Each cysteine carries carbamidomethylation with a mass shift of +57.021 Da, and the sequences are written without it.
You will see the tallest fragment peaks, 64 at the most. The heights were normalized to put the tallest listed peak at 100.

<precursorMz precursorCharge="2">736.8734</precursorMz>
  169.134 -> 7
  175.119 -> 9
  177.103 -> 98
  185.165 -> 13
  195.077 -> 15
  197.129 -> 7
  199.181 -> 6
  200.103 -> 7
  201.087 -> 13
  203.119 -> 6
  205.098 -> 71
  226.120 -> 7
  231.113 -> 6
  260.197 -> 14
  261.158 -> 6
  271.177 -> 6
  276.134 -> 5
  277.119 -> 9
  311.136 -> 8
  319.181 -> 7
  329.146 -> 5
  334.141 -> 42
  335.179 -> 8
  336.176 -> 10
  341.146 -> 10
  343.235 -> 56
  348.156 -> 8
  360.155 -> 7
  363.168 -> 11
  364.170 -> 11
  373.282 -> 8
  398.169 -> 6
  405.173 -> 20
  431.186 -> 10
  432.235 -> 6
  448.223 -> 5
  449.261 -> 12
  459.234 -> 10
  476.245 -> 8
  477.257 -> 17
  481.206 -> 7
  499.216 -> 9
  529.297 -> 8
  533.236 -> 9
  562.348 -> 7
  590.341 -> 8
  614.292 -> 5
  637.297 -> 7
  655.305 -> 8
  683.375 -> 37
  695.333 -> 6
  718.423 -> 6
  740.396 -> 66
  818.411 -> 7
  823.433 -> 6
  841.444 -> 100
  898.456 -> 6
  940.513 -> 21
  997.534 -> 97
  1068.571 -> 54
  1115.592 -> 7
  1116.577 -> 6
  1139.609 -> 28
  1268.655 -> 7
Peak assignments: 343.235 y3+ +PVK, 529.297 y5+ +GE, 683.375 y7+ +PG, 740.396 y8+ +G, 841.444 y9+ +T, 940.513 y10+ +V, 997.534 y11+ +G, 1068.571 y12+ +A, 1139.609 y13+ +A, 1268.655 y14+ +E, 205.098 b2+ +GF, 334.141 b3+ +E, 405.173 b4+ +A, 533.236 b6+ +AG, 823.433 y9-H2O+, 614.292 b7-H2O+, 177.103 a2+, 169.134 int. PV-CO, 197.129 int. PV, 200.103 int. AAG, 201.087 int. EA, 277.119 int. FE, 329.146 int. EAAG, 341.146 int. PGGE, 348.156 int. FEA
Possible peptides:
1) GFEAAGVTGPGGEPVK (99%)
Precursor mass error: +1.0 ppm | Explained intensity: 71% | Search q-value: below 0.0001 | Order taken from the database: G1-F2, P10-G11, G12-E13, P14-K16

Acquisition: Taxon: Bombyx mori. Experimental condition: material: whole animal; time: pupa, day 3 post-pupation; stage: pupa. The proteins underwent trypsin digestion. Tandem mass spectra were obtained on Orbitrap Exploris 480 by means of HCD fragmentation.